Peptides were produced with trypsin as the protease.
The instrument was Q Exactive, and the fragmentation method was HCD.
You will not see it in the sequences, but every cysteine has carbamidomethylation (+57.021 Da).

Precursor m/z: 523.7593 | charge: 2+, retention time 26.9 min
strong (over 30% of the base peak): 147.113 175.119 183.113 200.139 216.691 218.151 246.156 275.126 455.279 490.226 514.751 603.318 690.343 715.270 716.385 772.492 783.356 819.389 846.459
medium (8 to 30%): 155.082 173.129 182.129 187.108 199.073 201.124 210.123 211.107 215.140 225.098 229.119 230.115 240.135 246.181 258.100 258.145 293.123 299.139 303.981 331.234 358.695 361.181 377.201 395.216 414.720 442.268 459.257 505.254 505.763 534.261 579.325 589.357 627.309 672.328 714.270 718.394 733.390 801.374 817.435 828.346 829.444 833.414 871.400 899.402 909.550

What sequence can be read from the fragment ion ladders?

The precursor sits at m/z 523.7593 with charge 2+, so the neutral mass is 1045.504 Da.

The y ions, taken from the C-terminus, build up from water plus a proton (19.018):
y1 175.119: +156.101 = R
y2 246.156: +71.037 = A
y3 361.181: +115.025 = D
y4 490.226: +129.045 = E
y5 603.318: +113.092 = L/I
y6 690.343: +87.025 = S
y7 819.389: +129.046 = E
From the final y ion to the whole peptide (MH+): 227.12 = a gap that could be A + R, or L/I + N, or Q + V

These steps get as far as {227.12}ESLEDAR, leaving the gaps open. Any L could be I.

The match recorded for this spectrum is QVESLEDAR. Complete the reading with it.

- QV: calculated 227.127, observed 227.12
Total: 1045.504 Da calculated, 1045.504 Da from the precursor.

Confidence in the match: 0.99
Annotation: y1 175.119; y2 246.156; y3 361.181; y4 490.226; y5 603.318; y6 690.343; y7 819.389; b7 801.374; y6-H2O 672.328; b2-H2O 210.123; b2-NH3 211.107; b7-H2O 783.356; a2 200.139; precursor-H2O 2+ 514.751